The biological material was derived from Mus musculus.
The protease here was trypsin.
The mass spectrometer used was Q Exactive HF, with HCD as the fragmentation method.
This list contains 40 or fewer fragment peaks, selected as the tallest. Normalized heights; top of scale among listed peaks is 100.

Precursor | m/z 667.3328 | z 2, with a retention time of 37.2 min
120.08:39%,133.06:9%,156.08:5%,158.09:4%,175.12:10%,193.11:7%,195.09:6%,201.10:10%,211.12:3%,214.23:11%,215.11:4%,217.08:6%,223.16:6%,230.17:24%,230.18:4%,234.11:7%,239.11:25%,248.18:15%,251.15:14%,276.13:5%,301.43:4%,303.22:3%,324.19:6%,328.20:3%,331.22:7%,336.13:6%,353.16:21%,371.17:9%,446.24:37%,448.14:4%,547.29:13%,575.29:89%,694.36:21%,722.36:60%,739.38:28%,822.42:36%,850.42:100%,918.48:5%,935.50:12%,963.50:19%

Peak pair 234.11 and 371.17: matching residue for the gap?
Difference 137.06, in line with histidine (H) (residue mass 137.06).

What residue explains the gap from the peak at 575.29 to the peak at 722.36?
The gap amounts to 147.07; the matching residue is phenylalanine (F) at residue mass 147.07.

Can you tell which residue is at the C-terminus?
The residue is asparagine (N).

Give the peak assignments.
120.08 → Imm-F
133.06 → y1
211.12 → int(HT-CO)
217.08 → y2-NH3
223.16 → int(LH-CO)
230.17 → cleaved tag
234.11 → y2
239.11 → int(HT)
251.15 → int(LH)
276.13 → int(FQ)
303.22 → a1
331.22 → b1
353.16 → y3-H2O
371.17 → y3
446.24 → b2
547.29 → a3
575.29 → b3
694.36 → a4
722.36 → b4
822.42 → a5
850.42 → b5
935.50 → a6
963.50 → b6

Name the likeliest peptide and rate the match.
[TMT6plex]-TDEFQLHTN
P(correct): 99%

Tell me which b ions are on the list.
b1, b2, b3, b4, b5 and b6.

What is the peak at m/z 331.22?
m/z 331.22 represents b1, namely the first residue (T), charge 1+.